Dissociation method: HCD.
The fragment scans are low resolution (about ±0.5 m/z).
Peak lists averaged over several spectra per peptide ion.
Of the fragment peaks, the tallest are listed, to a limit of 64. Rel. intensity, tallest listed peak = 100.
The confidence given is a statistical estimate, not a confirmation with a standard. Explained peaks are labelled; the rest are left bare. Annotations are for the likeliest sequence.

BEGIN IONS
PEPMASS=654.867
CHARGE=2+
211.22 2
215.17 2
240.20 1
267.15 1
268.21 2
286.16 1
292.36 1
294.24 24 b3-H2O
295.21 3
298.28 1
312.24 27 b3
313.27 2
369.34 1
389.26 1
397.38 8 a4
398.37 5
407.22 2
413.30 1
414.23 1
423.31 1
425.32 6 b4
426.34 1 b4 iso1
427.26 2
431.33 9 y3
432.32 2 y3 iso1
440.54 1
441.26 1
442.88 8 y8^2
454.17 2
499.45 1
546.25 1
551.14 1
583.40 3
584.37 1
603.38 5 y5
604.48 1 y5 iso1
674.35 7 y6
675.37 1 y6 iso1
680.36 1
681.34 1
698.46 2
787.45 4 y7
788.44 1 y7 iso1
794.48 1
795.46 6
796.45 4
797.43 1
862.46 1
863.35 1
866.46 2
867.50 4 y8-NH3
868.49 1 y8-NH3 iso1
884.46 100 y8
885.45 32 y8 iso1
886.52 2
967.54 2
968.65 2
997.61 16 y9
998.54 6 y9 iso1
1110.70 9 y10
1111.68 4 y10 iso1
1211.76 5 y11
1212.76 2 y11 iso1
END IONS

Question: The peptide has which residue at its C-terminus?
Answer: Arginine (R).

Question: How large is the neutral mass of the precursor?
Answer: 1307.719 Da, obtained as 2 × (m/z − 1.00728).

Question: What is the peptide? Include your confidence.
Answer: PTILPLAGDQQR (secure)

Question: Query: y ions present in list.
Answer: y3, y5, y6, y7, y8, y9, y10 and y11.

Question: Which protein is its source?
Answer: ATP phosphoribosyltransferase (hisG, P60757), residues 251 to 262.